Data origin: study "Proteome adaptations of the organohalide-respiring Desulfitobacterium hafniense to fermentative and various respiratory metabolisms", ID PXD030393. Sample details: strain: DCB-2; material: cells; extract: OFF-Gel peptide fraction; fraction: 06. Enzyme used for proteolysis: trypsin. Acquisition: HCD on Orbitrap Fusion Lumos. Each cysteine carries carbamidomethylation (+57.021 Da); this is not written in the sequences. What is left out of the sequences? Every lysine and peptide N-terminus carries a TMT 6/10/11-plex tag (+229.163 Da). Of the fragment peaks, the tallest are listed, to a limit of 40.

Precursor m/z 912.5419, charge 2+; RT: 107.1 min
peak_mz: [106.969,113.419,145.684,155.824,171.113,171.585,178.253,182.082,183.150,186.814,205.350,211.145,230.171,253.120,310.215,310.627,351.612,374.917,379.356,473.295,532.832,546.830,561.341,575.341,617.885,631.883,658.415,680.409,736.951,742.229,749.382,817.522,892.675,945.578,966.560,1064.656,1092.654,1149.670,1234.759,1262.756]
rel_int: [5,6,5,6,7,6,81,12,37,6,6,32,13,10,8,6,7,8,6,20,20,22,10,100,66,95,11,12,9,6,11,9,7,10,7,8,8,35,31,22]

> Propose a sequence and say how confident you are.
TKEQFGLPIVAY [99%]

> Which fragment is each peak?
int(GL)	171.113
y1+	182.082
int(LP-CO)	183.150
int(LP)	211.145
whole tag	230.171
y2+	253.120
int(PIV)	310.215
b6++	575.341
b7++	631.883
b8++	680.409
b9++	736.951
b3+	817.522
b4+	945.578
a5+	1064.656
b5+	1092.654
b6+	1149.670
a7+	1234.759
b7+	1262.756